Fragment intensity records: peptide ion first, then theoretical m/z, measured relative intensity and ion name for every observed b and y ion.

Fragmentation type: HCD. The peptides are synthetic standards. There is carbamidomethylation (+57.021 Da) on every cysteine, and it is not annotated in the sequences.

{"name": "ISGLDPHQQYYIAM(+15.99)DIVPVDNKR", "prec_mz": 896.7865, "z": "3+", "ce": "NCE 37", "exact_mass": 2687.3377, "mass_to_charge": [728.405, 827.473, 417.257, 175.119, 1302.611, 940.557, 1055.584, 1139.548, 364.706, 532.284, 201.123, 258.145, 976.485, 486.256, 651.809, 631.352, 303.214, 1415.695, 1273.657, 931.443, 720.367, 371.229, 570.278], "RelativeIntensity": [999, 356, 281, 197, 150, 141, 132, 123, 107, 85, 85, 80, 69, 54, 52, 48, 46, 45, 34, 32, 30, 27, 27], "assignment": ["y6", "y7", "y3", "y1", "b11", "y8", "y9", "b10", "y6++", "y4", "b2", "b3", "b9", "b5", "b11++", "y5", "y2", "b12", "y11", "b16++", "b7", "b4", "b10++"]}

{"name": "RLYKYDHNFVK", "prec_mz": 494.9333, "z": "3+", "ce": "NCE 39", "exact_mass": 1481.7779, "mass_to_charge": [488.754, 147.113, 545.775, 561.351, 433.256, 839.441, 619.309, 270.192, 246.181, 507.293, 644.352, 525.772, 322.679, 724.414, 362.711, 759.378, 393.250, 420.224, 976.500, 922.442, 1090.543, 197.128], "RelativeIntensity": [999, 905, 874, 553, 428, 404, 244, 240, 195, 155, 140, 117, 107, 96, 84, 82, 76, 69, 61, 51, 44, 35], "assignment": ["b7++", "y1", "b8++", "b4", "b3", "b6", "b9++", "b2", "y2", "y4", "y5", "y8++", "y5++", "b5", "b5++", "y6", "y3", "b6++", "b7", "y7", "b8", "y3++"]}

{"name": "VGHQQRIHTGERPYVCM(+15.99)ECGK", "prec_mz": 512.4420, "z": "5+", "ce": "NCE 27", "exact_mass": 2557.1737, "mass_to_charge": [586.976, 553.954, 364.165, 493.208, 640.320, 147.113, 478.762, 640.243, 400.640, 689.332, 800.274, 204.134, 755.682, 751.315, 319.511, 294.156], "RelativeIntensity": [999, 670, 400, 379, 319, 248, 228, 198, 178, 149, 147, 142, 111, 102, 89, 66], "assignment": ["b15+++", "b14+++", "y3", "y4", "b16+++", "y1", "b8++", "y5", "y6++", "b17+++", "y6", "y2", "y18+++", "y12++", "b8+++", "b3"]}

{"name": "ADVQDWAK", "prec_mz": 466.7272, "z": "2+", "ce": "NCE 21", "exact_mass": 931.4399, "mass_to_charge": [647.315, 746.383, 373.695, 187.071, 519.256, 861.410, 147.113, 286.140, 404.229, 218.150, 431.209, 414.198, 786.342, 715.305, 324.161], "RelativeIntensity": [999, 883, 812, 506, 482, 275, 249, 213, 105, 103, 73, 46, 43, 29, 17], "assignment": ["y5", "y6", "y6++", "b2", "y4", "y7", "y1", "b3", "y3", "y2", "y7++", "b4", "b7", "b6", "y5++"]}

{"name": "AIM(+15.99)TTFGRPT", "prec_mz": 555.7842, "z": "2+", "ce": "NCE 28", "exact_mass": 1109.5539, "mass_to_charge": [779.405, 577.309, 463.724, 926.440, 678.357, 332.164, 430.241, 185.128, 217.118, 894.450, 433.212, 520.266, 447.729, 373.219, 534.259, 120.066, 681.328, 289.158], "RelativeIntensity": [999, 745, 633, 596, 555, 483, 426, 372, 279, 147, 82, 79, 56, 54, 32, 24, 18, 14], "assignment": ["y7", "y5", "y8++", "y8", "y6", "b3", "y4", "b2", "y2", "b8", "b4", "y9++", "b8++", "y3", "b5", "y1", "b6", "y5++"]}

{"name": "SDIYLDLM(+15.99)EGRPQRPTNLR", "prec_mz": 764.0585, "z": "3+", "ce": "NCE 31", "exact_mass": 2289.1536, "mass_to_charge": [316.150, 175.119, 597.844, 479.214, 491.283, 203.066, 988.013, 906.481, 707.325, 600.346, 592.298, 849.939, 1044.555, 792.425, 735.883, 1058.528, 820.409], "RelativeIntensity": [999, 749, 668, 465, 382, 290, 279, 261, 252, 230, 222, 211, 207, 197, 130, 123, 118], "assignment": ["b3", "y1", "y10++", "b4", "y8++", "b2", "y16++", "y15++", "b6", "y5", "b5", "y14++", "y17++", "y13++", "y12++", "b18++", "b7"]}

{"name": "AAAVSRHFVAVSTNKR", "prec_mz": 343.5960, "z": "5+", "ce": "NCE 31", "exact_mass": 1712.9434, "mass_to_charge": [605.337, 175.119, 775.442, 417.257, 143.081, 704.405, 518.305, 303.172, 303.214, 470.262, 388.225, 352.706, 701.389, 874.510, 259.656, 693.379, 467.928, 556.320, 347.193, 437.759, 500.951, 524.630, 214.119, 209.132, 770.423, 939.516, 505.780, 657.873], "RelativeIntensity": [999, 595, 436, 378, 328, 294, 293, 217, 202, 185, 139, 116, 71, 61, 56, 55, 54, 47, 45, 35, 31, 24, 22, 22, 21, 20, 18, 14], "assignment": ["y5", "y1", "y7", "y3", "b2", "y6", "y4", "y5++", "y2", "b9++", "y7++", "y6++", "y12++", "y8", "y4++", "b7", "y12+++", "b6", "b7++", "y8++", "y13+++", "y14+++", "b3", "y3++", "b15++", "b9", "b10++", "y11++"]}

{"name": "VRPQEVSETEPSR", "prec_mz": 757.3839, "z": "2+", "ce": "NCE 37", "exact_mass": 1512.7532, "mass_to_charge": [1258.591, 359.204, 1155.564, 256.177, 175.119, 589.294, 629.799, 904.437, 805.369, 925.474, 1033.480, 610.331, 1026.521, 709.399, 1161.538, 707.850, 796.431, 718.337, 488.246, 1339.649, 355.203, 262.151, 481.288], "RelativeIntensity": [999, 928, 704, 448, 356, 340, 299, 292, 280, 279, 250, 147, 102, 96, 91, 74, 68, 64, 56, 49, 20, 18, 18], "assignment": ["y11", "y3", "b10", "b2", "y1", "y5", "y11++", "y8", "y7", "b8", "y9", "b5", "b9", "b6", "y10", "y12++", "b7", "y6", "y4", "b12", "b6++", "y2", "b4"]}

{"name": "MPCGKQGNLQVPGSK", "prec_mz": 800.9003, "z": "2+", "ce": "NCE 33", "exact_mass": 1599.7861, "mass_to_charge": [388.219, 1213.582, 735.380, 487.287, 291.166, 234.145, 574.248, 686.854, 389.131, 1114.513, 147.113, 446.153, 1212.670, 899.495, 1027.553, 702.306, 1372.700, 557.760], "RelativeIntensity": [999, 189, 136, 94, 82, 63, 62, 58, 56, 52, 49, 47, 44, 42, 41, 36, 28, 28], "assignment": ["y4", "b11", "y14++", "y5", "y3", "y2", "b5", "y13++", "b3", "b10", "y1", "b4", "y12", "y9", "y10", "b6", "y13", "b10++"]}